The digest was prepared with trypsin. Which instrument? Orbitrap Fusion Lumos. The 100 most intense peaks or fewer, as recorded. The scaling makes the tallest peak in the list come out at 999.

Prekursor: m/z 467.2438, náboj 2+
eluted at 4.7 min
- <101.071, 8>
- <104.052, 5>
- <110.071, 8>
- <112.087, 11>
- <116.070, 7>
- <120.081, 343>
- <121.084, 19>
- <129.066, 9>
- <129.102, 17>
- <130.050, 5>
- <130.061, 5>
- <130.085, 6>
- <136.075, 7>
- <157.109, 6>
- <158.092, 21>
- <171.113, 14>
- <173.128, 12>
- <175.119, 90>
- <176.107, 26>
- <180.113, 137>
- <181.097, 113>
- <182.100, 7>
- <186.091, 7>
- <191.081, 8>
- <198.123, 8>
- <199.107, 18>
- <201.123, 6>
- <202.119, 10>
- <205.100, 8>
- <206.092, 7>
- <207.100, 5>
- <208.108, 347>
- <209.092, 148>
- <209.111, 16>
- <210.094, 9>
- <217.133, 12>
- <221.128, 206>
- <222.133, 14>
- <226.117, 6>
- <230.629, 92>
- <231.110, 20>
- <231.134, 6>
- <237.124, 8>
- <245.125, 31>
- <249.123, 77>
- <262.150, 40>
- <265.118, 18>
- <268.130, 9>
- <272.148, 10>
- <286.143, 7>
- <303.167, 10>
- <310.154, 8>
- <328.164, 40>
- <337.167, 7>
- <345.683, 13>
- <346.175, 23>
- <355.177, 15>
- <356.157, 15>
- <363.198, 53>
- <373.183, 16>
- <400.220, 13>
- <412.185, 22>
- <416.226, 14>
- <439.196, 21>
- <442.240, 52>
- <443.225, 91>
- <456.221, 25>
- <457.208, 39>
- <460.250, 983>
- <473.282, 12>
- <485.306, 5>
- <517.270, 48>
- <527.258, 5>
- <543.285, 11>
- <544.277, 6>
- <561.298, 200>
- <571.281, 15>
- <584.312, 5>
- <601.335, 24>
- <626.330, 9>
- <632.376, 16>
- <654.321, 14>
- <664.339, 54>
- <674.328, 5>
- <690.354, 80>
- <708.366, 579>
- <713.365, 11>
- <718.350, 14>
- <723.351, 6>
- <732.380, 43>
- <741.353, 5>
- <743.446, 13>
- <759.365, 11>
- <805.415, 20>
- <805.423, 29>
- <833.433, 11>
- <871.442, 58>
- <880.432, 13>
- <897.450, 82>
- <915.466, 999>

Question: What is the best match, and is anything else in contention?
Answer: QPFTPTSR - confident

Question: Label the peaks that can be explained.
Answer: y1 (175.119); y2 (262.150); y3 (363.198); y4 (460.250); y4++ (230.629); y5 (561.298); y6 (708.366); y7 (805.423); b2 (226.117); b3 (373.183); b5 (571.281); b7 (759.365); y1-H2O (157.109); y1-NH3 (158.092); y2-NH3 (245.125); y3-NH3 (346.175); y4-H2O (442.240); y4-NH3 (443.225); y5-H2O (543.285); y5-H2O++ (272.148); y6-H2O (690.354); y6-H2O++ (345.683); b2-H2O (208.108); b2-NH3 (209.092); b3-H2O (355.177); b3-NH3 (356.157); b4-H2O (456.221); b4-NH3 (457.208); b6-H2O (654.321); b7-H2O (741.353); a1 (101.071); a2 (198.123); internal TP-CO (171.113); internal TP-H2O (181.097); internal TP (199.107); internal FT-CO (221.128); internal FT (249.123); internal PFTPT (544.277); immonium R-NH3 (112.087); immonium F (120.081); immonium F isotope (121.084); internal TP-H2O isotope (182.100); b2-H2O isotope (209.111); b2-NH3 isotope (210.094); internal FT-CO isotope (222.133)

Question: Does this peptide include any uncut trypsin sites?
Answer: Zero.

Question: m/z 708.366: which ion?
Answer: At m/z 708.366 the ion is y6, which denotes the last 6 residues (FTPTSR), charge 1+.

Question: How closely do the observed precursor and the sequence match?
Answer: Since the calculated m/z is 467.2431, the error works out to +1.6 ppm.

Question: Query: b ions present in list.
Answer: b2, b3, b5 and b7.